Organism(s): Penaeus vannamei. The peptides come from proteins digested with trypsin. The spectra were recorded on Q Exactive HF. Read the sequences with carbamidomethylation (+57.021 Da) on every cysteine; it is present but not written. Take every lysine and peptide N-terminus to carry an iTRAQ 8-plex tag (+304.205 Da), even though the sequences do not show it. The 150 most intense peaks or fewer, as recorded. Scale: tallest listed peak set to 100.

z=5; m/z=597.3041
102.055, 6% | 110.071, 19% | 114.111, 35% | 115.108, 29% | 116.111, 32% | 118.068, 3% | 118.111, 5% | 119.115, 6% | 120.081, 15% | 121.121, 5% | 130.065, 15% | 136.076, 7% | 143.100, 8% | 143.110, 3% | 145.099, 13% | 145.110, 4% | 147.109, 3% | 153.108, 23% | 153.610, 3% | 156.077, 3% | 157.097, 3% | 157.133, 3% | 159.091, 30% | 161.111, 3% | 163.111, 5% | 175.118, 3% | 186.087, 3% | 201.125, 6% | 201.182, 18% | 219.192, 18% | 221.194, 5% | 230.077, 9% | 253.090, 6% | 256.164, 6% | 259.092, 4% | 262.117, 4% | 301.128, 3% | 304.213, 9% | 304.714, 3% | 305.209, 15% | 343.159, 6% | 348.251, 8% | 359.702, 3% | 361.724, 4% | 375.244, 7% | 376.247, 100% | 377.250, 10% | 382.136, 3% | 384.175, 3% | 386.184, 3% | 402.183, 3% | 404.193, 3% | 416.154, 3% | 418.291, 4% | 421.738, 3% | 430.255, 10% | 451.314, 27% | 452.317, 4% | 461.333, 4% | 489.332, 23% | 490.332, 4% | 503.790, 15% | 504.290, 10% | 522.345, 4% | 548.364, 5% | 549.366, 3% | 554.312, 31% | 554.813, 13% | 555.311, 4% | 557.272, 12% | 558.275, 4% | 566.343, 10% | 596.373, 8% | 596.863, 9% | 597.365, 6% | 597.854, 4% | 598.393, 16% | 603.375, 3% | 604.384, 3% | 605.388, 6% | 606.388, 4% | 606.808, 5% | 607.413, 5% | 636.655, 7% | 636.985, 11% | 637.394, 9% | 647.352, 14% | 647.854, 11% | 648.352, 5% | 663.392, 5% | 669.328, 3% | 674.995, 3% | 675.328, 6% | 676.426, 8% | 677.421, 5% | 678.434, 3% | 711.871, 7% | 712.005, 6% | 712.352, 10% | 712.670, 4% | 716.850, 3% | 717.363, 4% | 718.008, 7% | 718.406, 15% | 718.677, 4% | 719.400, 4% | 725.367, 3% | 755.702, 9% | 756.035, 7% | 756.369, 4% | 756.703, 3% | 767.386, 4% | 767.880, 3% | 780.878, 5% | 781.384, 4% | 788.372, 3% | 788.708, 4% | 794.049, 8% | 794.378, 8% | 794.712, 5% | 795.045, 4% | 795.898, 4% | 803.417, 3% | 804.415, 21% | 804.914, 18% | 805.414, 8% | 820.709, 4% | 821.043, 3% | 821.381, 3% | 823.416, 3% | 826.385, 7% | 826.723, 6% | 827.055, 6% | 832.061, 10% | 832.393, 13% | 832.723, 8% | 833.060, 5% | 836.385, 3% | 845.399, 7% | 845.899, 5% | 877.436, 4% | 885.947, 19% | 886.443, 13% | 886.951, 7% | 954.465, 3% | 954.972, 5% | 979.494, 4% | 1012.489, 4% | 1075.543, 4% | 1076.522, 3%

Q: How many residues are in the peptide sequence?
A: The peptide is 19 residues long.

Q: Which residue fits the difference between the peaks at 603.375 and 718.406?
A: The residue matching the gap of 115.031 is aspartate (D), residue mass 115.027.

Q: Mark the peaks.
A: {"376.247": "b1+", "114.111": "reporter ion", "116.111": "reporter ion", "554.312": "y6++", "159.091": "immonium W", "115.108": "reporter ion", "451.314": "y1+", "489.332": "b2+", "804.415": "y10++", "110.071": "immonium H", "885.947": "y11++", "804.914": "y10++ 13C", "718.406": "b4+", "305.209": "intact tag", "503.790": "y5++", "647.352": "y7++", "554.813": "y6++ 13C", "886.443": "y11++ 13C", "832.393": "y17+++ 13C", "647.854": "y7++ 13C", "636.985": "y12+++ 13C", "504.290": "y5++ 13C", "832.061": "y17+++", "377.250": "b1+ 13C", "430.255": "y4++", "230.077": "internal-ND", "304.213": "y2++", "755.702": "y15+++", "832.723": "y17+++ 13C2", "794.378": "y16+++ 13C", "348.251": "a1+", "805.414": "y10++ 13C2", "794.049": "y16+++", "756.035": "y15+++ 13C", "711.871": "y8++", "718.008": "y14+++", "136.076": "immonium Y", "886.951": "y11++ 13C2", "636.655": "y12+++", "845.399": "b12++", "253.090": "internal-DH", "102.055": "immonium E", "675.328": "y13+++ 13C", "343.159": "internal-IND", "119.115": "reporter ion", "121.121": "reporter ion", "118.111": "reporter ion", "833.060": "y17+++ 13C3", "794.712": "y16+++ 13C2", "607.413": "y2+", "954.972": "y12++ 13C", "648.352": "y7++ 13C2", "606.808": "b8++", "780.878": "b11++", "845.899": "b12++ 13C", "461.333": "a2+", "795.898": "y10-NH3++", "490.332": "b2+ 13C", "795.045": "y16+++ 13C3", "555.311": "y6++ 13C2", "1075.543": "b7+", "361.724": "y3++", "877.436": "y11-NH3++", "756.369": "y15+++ 13C2", "781.384": "b11++ 13C", "452.317": "y1+ 13C", "767.386": "y9-NH3++", "382.136": "internal-EDH", "301.128": "internal-HY", "421.738": "y4-NH3++", "674.995": "y13+++", "836.385": "b12-H2O++", "954.465": "y12++", "1076.522": "y14++", "716.850": "b10++", "603.375": "b3+", "386.184": "internal-TFH", "756.703": "y15+++ 13C3", "416.154": "internal-DHY", "304.714": "y2++ 13C", "186.087": "internal-GQ"}

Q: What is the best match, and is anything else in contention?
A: AINDLEDHYGQEWTFHDRK
ID confidence: 0.99

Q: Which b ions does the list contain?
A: b1, b2, b3, b4, b7, b8, b10, b11 and b12.

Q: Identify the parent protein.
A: Na(+)/K(+)-exchanging ATPase (C7M84_013239, A0A423SWH3), residues 1084 to 1102; it is shared, with other genes numbering 3.

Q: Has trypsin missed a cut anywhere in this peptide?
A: Cleavage was missed after R18, for a total of 1.

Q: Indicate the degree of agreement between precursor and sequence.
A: Error in ppm: -1.3 (calculated m/z 597.3049).